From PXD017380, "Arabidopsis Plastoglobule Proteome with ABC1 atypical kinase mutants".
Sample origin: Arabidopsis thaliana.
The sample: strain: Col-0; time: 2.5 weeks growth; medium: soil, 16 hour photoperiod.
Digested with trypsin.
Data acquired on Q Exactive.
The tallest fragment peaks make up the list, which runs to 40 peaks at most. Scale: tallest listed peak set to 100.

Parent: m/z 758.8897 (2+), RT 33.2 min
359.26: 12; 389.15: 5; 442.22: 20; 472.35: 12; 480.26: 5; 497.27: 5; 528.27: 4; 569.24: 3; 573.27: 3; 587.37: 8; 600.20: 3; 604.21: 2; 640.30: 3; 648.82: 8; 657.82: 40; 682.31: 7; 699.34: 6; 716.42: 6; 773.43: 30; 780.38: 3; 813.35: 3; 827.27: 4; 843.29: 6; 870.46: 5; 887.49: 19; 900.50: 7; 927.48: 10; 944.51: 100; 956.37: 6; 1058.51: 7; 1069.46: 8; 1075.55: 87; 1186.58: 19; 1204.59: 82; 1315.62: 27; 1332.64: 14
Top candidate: ALQEMGNGEDLLVK, 99%
Precursor error: +3.0 ppm | Cleavages seen: 10 of 13 | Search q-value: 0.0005 | Observed mass: 1515.765 Da | Order not shown by the fragments: A1-L2, L12-K14
Peak assignments: y3 +LVK at 359.26, y4 +L at 472.35, y5 +D at 587.37, y6 +E at 716.42, y7 +G at 773.43, y8 +N at 887.49, y9 +G at 944.51, y10 +M at 1075.55, y11 +E at 1204.59, y12 +Q at 1332.64, b5 at 573.27, y8-NH3 at 870.46, y9-NH3 at 927.48, y10-NH3 at 1058.51, y11-H2O at 1186.58, y12-NH3 at 1315.62, y12-H2O++ at 657.82, internal-QEM at 389.15